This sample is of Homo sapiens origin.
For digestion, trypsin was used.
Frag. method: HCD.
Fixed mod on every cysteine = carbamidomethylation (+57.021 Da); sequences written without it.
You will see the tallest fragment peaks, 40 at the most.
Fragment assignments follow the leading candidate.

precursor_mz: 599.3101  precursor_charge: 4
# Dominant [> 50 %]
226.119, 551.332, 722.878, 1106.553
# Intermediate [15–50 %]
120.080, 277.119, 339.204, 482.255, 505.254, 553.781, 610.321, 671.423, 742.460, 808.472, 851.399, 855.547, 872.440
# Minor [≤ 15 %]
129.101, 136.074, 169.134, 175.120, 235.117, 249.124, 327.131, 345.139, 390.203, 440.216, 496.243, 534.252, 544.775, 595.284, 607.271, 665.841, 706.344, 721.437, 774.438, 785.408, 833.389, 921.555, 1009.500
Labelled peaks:
175.120 → y1 +R
785.408 → y6
872.440 → y7 +S
1009.500 → y8 +H
505.254 → y8^2+
1106.553 → y9 +P
553.781 → y9^2+
610.321 → y10^2+ +L
722.878 → y12^2+ +PQ
482.255 → y12^3+
851.399 → b7
496.243 → y8-18^2+
544.775 → y9-18^2+
665.841 → y11-17^2+
833.389 → b7-18
226.119 → internal-PQ
339.204 → internal-PQL
120.080 → imm F
Suggested sequence: LMKQ[Deamidated]DFSVPQLPHSSSHWLR (prob. 90%)
Calculated mass: 2393.1950 Da
Matched intensity: 51%
Backbone bonds with an ion: 8 of 19
Protein match: Melanocyte protein PMEL (PMEL, P40967)
Stretches of unproven order: L1-S7, P9-Q10, S15-L19